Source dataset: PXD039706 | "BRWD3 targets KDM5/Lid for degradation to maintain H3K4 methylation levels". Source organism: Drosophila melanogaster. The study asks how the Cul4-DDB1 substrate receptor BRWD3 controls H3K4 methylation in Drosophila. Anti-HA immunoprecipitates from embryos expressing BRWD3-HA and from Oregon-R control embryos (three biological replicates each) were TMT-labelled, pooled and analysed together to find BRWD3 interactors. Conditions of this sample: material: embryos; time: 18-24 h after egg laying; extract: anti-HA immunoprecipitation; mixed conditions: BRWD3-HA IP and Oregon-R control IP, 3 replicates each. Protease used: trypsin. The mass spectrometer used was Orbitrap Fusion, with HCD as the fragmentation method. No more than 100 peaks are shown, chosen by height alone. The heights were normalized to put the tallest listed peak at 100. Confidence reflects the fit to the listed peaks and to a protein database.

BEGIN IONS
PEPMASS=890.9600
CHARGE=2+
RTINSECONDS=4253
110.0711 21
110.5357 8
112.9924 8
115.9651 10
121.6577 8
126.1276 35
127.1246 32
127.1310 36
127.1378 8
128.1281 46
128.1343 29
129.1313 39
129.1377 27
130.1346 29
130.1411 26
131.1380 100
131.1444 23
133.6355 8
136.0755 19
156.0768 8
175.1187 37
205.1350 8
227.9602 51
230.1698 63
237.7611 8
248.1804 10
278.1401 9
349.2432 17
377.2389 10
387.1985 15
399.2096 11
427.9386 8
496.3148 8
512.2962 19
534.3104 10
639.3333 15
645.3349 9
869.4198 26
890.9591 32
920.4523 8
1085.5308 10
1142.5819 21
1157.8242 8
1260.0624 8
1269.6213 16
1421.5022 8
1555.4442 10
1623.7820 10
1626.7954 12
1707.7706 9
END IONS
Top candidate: (tmt)-FFDTEVTAEIHSR (very high)
Share of listed intensity explained: 72% | Cleavages seen: 6 of 12 | Stretches of unproven order: F2-D3, T4-E5, V6-E9, H11-S12
Fragment ions: 110.07 = imm. H; 126.13 = reporter; 127.12 = reporter; 127.13 = reporter; 127.14 = reporter; 128.13 = reporter; 128.13 = reporter; 129.13 = reporter; 129.14 = reporter; 130.13 = reporter; 130.14 = reporter; 131.14 = reporter; 131.14 = reporter; 175.12 = y1; 230.17 = tag ion; 349.24 = a1; 377.24 = b1; 399.21 = y3; 496.31 = a2; 512.30 = y4; 639.33 = b3; 869.42 = b5; 890.96 = parent^2; 1142.58 = y10; 1269.62 = b9